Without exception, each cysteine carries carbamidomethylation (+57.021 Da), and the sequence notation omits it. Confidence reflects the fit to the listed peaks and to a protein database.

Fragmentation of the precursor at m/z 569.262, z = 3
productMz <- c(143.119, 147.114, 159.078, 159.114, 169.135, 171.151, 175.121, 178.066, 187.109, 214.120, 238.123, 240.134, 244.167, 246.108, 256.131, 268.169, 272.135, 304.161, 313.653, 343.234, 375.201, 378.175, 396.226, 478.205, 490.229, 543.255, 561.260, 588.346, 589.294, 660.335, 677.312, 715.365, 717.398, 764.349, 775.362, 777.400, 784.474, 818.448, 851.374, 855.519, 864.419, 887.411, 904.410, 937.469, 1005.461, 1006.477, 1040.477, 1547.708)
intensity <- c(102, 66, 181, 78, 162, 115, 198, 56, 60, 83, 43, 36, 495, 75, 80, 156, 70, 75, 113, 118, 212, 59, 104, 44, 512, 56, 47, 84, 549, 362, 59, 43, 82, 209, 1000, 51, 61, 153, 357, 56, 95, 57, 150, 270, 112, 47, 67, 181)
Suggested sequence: GTPVAQM[+15.9949]TEDAVDAER - 95%
Modified residues: oxidation on M7
Matched intensity: 53%
Cleavages seen: 11 of 15
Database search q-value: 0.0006
Observed mass: 1704.764 Da
Specificity: one end was not made by the enzyme
Residues whose order the peaks leave open: G1-T2, V4-M7
Fragment assignments:
mz,ion
175.121,y1
304.161,y2
375.201,y3
490.229,y4
589.294,y5
660.335,y6
775.362,y7
904.410,y8
1005.461,y9
1547.708,y14
159.078,b2
256.131,b3
238.123,b3-H2O
268.169,int. PVA
396.226,int. PVAQ

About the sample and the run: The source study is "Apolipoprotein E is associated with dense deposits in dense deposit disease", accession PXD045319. The sample was prepared from Homo sapiens. Experimental condition: material: laser-microdissected glomeruli (FFPE kidney biopsy); clinical group: C3 glomerulonephritis. The digest was prepared with trypsin.